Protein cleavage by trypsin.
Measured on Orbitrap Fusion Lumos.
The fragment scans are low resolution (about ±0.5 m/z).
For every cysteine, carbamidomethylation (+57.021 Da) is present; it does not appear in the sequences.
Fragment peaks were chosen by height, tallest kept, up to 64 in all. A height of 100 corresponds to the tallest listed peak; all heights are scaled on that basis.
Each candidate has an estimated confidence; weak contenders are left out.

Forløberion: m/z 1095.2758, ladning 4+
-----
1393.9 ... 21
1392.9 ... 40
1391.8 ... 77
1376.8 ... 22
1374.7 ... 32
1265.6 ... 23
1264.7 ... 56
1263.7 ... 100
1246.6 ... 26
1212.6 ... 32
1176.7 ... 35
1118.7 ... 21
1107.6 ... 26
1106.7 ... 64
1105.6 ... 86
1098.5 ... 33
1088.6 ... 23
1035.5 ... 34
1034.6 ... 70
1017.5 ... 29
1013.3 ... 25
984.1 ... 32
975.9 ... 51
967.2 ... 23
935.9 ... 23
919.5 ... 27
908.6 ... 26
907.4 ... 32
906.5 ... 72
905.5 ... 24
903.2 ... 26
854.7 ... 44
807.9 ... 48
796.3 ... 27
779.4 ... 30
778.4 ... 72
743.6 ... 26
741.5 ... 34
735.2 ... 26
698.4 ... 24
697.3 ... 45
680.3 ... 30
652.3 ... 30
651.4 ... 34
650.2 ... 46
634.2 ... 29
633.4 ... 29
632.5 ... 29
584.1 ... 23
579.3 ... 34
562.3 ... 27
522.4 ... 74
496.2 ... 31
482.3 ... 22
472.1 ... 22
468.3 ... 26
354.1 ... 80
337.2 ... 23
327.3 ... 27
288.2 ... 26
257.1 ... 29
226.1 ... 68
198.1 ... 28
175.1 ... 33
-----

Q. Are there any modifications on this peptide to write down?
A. No modifications to list.

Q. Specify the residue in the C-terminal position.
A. R, that is, arginine.

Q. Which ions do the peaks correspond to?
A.
| m/z | ion |
|---|---|
| 175.1 | y1 |
| 288.2 | y2 |
| 522.4 | y4 |
| 778.4 | y6 |
| 906.5 | y7 |
| 1034.6 | y8 |
| 1105.6 | y9 |
| 1176.7 | y10 |
| 1263.7 | y11 |
| 632.5 | y11++ |
| 1391.8 | y12 |
| 496.2 | b4 |
| 1098.5 | b9 |
| 1212.6 | b10 |
| 743.6 | b13++ |
| 984.1 | b17++ |
| 1017.5 | y8-NH3 |
| 1088.6 | y9-NH3 |
| 1246.6 | y11-NH3 |
| 468.3 | b8++ or a4 |
| 650.2 | b11++ or y5 |
| 779.4 | y6 isotope |
| 907.4 | y7 isotope |
| 1035.5 | y8 isotope |
| 1106.7 | y9 isotope |
| 1264.7 | y11 isotope |
| 1392.9 | y12 isotope |

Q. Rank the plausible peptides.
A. MNIHHSSQYNSADQPQQPQPQTQQNVQSAAQQQQSFLR
Certainty: confident

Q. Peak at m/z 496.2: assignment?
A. The annotation at m/z 496.2 is b4, which stands for the first 4 residues (MNIH), charge 1+.

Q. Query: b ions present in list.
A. b4, b9, b10, b13 and b17.